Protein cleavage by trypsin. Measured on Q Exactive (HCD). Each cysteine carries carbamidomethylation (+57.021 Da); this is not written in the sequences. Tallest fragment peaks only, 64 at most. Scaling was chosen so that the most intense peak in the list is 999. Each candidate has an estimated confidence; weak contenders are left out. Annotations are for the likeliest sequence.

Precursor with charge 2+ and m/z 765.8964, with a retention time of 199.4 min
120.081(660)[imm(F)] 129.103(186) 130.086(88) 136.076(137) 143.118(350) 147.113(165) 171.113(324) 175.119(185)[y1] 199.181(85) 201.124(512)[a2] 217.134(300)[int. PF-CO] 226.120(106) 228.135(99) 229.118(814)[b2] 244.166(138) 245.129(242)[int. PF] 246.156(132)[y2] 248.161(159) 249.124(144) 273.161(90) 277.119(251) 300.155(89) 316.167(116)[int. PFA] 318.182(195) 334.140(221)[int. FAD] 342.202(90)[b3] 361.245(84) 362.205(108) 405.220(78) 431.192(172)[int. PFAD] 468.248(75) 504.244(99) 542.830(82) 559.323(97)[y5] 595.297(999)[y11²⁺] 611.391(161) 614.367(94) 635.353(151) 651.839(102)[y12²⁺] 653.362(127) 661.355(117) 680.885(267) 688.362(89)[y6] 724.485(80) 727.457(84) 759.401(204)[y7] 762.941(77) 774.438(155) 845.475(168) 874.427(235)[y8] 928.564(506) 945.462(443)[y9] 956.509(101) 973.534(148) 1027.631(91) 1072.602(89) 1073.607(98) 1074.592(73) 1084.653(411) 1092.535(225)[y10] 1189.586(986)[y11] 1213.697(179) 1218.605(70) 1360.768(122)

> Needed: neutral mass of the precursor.
1529.778 Da, i.e. (m/z − 1.00728) × 2.

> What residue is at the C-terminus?
Arginine (R).

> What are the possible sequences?
DLLPFADAELAEAR, 99%

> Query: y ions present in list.
y1, y2, y5, y6, y7, y8, y9, y10, y11 and y12.